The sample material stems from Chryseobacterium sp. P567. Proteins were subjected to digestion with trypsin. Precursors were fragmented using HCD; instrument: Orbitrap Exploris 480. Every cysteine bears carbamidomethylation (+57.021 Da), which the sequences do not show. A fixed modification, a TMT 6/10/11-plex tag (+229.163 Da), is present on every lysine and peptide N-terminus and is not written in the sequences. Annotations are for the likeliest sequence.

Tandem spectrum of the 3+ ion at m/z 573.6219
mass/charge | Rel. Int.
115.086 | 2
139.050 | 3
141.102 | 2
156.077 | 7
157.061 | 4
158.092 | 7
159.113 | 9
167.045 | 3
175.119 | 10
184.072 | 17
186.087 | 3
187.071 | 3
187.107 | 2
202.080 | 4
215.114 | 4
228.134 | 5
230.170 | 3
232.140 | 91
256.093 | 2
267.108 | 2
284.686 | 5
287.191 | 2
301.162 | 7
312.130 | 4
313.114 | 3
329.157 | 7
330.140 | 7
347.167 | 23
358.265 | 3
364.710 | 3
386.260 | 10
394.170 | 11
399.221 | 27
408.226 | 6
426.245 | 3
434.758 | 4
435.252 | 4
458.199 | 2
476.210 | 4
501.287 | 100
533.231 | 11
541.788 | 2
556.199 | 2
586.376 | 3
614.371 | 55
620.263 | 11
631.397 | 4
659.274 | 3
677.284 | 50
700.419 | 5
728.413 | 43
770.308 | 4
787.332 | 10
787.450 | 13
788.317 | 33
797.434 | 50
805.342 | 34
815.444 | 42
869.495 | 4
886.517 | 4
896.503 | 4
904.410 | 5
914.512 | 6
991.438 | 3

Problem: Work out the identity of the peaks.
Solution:
b3	501.287
y2	232.140
b4	614.371
b6-H2O	797.434
y7	677.284
b5	728.413
b6	815.444
y8	805.342
y8-NH3	788.317
y3	347.167
a6	787.450
y5	533.231
y8-H2O(2+)	394.170
y6	620.263
y1	175.119
b2	386.260
y8-H2O	787.332
internal SV-CO	159.113
y3-NH3	330.140
y3-H2O	329.157
y1-NH3	158.092
b7	914.512
internal IN	228.134
y9	904.410
a5	700.419
a7	886.517
b7-H2O	896.503
y4	476.210
y2-NH3	215.114
y7-H2O	659.274
a4	586.376
whole tag	230.170
internal QG	186.087
internal GE	187.071
a2	358.265
y10	991.438
internal SV	187.107
y4-H2O	458.199
b1	287.191

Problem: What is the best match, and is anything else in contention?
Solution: {"GVDINSVQGSGEN[+0.9840]GR": 0.99}